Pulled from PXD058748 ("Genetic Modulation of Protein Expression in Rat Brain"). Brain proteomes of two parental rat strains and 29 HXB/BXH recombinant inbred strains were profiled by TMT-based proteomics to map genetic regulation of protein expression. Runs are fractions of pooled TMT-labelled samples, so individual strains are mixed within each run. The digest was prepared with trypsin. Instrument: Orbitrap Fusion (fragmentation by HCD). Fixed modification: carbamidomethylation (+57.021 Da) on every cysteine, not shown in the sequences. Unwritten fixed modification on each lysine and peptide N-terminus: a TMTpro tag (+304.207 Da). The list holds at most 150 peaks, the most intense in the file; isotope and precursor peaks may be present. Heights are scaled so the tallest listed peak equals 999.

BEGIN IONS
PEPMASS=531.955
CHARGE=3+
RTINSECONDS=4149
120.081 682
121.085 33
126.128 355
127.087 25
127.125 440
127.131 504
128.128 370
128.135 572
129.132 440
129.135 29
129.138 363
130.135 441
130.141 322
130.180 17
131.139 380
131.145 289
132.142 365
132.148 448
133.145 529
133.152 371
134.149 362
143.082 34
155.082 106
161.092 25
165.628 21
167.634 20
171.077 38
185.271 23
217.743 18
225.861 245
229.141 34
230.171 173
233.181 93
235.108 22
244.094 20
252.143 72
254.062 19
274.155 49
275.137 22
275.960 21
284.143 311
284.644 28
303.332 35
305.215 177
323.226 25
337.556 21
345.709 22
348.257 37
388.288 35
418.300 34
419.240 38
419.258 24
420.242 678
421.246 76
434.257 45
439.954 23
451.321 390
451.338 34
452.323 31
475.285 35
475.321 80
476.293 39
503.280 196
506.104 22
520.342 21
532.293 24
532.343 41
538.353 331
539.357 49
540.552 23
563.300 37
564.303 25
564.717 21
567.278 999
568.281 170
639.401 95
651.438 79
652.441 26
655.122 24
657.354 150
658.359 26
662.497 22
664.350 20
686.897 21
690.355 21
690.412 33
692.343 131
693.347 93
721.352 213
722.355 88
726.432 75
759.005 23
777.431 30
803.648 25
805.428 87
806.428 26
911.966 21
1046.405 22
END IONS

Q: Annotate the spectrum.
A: 451.321 y1 +K | 538.353 y2 +S | 639.401 y3 +T | 726.432 y4 +S | 420.242 b1 +D | 567.278 b2 +M(+15.99) | 721.352 b4 +PG | 520.342 y2-H2O | 503.280 b2-CH4SO | 657.354 b4-CH4SO | 127.087 int(PG-CO) | 155.082 int(PG) | 235.108 int(FS) | 120.081 imm(F) | 305.215 whole tag | 126.128 reporter ion | 127.125 reporter ion | 127.131 reporter ion | 128.128 reporter ion | 128.135 reporter ion | 129.132 reporter ion | 129.135 reporter ion | 129.138 reporter ion | 130.135 reporter ion | 130.141 reporter ion | 131.139 reporter ion | 131.145 reporter ion | 132.142 reporter ion | 132.148 reporter ion | 133.145 reporter ion | 133.152 reporter ion | 134.149 reporter ion | 121.085 imm(F) isotope | 421.246 b1 isotope | 452.323 y1 isotope | 539.357 y2 isotope | 568.281 b2 isotope | 658.359 b4-CH4SO isotope | 722.355 b4 isotope

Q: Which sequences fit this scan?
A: DM(+15.99)PGFSTSK - 99%

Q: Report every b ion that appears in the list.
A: b1, b2 and b4.

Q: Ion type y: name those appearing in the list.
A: y1, y2, y3 and y4.

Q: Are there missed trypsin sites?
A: Missed sites: 0.